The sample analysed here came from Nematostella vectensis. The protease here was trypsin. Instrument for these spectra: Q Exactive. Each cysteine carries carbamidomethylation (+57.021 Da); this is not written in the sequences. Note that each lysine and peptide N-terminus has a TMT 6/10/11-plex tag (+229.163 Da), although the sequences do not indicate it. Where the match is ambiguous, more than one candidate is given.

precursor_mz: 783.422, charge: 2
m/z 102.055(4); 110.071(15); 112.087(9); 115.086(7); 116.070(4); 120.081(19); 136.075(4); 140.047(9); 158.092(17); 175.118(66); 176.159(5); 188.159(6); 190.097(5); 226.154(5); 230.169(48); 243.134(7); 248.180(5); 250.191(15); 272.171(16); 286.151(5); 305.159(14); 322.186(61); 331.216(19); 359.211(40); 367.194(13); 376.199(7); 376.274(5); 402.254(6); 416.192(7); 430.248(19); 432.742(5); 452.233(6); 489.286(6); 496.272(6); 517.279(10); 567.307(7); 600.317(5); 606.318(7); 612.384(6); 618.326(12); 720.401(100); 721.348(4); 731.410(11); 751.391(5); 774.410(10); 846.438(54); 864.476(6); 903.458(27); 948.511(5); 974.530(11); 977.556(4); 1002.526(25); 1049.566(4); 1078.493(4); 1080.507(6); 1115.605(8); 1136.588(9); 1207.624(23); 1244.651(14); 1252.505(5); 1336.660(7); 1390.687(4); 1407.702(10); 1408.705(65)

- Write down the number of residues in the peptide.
  12 residues in total.

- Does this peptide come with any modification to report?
  None.

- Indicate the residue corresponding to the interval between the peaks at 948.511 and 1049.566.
  The step is 101.055; threonine (T) has residue mass 101.048 and matches it.

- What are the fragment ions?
  102.06 Imm-E
112.09 Imm-R-17
120.08 Imm-F
158.09 y1-17
175.12 y1
230.17 intact tag
243.13 int(LE)
305.16 y2-17
322.19 y2
331.22 a1
359.21 b1
402.25 a2
430.25 b2
489.29 a3
517.28 b3
600.32 b4-18
618.33 b4
720.40 y6
731.41 b5
774.41 precursor-18^2+
846.44 b6
903.46 b7
948.51 y8
974.53 a8
1002.53 b8
1049.57 y9
1115.61 b9
1136.59 y10
1207.62 y11
1244.65 b10

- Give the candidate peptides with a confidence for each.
  EASTLDGVLEFR (99%)

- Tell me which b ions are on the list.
  b1, b2, b3, b4, b5, b6, b7, b8, b9 and b10.

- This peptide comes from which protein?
  Cation efflux protein transmembrane domain-containing protein (NEMVEDRAFT_v1g107804, A7S7N6), residues 241 to 252.

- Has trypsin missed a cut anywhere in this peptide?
  None.

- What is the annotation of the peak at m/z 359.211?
  m/z: 359.211 | Ion: b1 | Description: the first residue (E), charge 1+